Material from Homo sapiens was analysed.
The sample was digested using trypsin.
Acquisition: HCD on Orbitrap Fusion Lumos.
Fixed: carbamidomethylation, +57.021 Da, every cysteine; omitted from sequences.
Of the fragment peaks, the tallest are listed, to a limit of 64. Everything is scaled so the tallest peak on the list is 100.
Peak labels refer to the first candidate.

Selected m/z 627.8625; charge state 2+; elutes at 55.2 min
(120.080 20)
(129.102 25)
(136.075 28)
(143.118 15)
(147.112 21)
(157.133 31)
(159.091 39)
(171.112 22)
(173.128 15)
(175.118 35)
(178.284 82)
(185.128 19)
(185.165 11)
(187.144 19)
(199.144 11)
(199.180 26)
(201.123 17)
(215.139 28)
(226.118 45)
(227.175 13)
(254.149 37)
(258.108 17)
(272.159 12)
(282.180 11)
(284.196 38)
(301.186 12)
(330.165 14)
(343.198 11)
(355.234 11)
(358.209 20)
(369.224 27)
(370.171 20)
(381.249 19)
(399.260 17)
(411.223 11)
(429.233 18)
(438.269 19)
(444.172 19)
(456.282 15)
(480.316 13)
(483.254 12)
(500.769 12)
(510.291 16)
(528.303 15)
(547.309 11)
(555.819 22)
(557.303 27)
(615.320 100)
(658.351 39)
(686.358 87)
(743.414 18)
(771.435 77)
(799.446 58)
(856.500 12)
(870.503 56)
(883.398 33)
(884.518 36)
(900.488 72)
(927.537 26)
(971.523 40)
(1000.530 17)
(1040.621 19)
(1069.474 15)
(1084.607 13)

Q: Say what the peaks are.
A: y1 +R = 175.118 | y6 = 615.320 | y7 +A = 686.358 | y8 +L = 799.446 | y9 +T = 900.488 | y10 +A = 971.523 | y11 +L = 1084.607 | b2 +GI = 171.112 | b3 +L = 284.196 | b4 +A = 355.234 | b5 +T = 456.282 | b5-H2O = 438.269 | a2 = 143.118 | internal LAP = 282.180 | internal ILAT = 399.260

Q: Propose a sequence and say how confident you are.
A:
  GILATLAPQAGSR (99%)

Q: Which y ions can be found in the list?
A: y1, y6, y7, y8, y9, y10 and y11.